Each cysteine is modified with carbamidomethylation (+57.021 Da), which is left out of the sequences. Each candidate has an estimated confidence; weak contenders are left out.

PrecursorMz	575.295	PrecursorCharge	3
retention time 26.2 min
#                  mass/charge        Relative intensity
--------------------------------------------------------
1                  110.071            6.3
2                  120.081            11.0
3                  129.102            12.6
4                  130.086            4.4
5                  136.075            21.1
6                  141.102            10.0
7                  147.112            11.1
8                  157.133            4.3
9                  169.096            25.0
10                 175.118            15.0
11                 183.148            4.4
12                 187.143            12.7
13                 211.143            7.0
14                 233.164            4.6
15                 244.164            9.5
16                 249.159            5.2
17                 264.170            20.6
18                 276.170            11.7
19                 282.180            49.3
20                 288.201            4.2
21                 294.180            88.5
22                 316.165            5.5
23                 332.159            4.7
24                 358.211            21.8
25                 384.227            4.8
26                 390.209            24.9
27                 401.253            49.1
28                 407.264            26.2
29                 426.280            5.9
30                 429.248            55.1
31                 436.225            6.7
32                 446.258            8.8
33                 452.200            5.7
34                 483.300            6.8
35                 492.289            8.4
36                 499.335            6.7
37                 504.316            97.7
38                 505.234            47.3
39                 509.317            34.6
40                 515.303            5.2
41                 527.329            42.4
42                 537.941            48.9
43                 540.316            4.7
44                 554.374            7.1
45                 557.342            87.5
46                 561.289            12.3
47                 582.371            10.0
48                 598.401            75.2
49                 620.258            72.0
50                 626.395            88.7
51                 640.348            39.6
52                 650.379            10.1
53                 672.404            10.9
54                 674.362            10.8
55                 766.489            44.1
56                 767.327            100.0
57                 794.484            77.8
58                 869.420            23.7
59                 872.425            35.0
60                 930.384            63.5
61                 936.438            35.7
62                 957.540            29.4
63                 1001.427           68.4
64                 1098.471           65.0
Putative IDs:
1. RAVVTVPAYFN(deam)DSQR (99%)
Share of listed intensity explained: 52% | Bonds covered: 10 of 14
Assigned peaks:
175.118 y1
390.209 y3
505.234 y4
620.258 y5
767.327 y6
930.384 y7
1001.427 y8
1098.471 y9
426.280 b4
527.329 b5
264.170 b5++
626.395 b6
794.484 b8
957.540 b9
509.317 b5-H2O
499.335 a5
598.401 a6
766.489 a8
141.102 int. PA-CO
169.096 int. PA
332.159 int. PAY
120.081 F immonium
136.075 Y immonium

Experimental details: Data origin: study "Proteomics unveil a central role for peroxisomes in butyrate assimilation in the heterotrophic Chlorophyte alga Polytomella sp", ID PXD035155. Source organism: Polytomella sp. SAG 198.80. Recorded for this sample: strain: SAG 198.80; material: cells; medium: HBP medium with butyrate (1 gC/L); time: exponential growth phase. Digest: trypsin. Mass spectrometer: Q Exactive HF.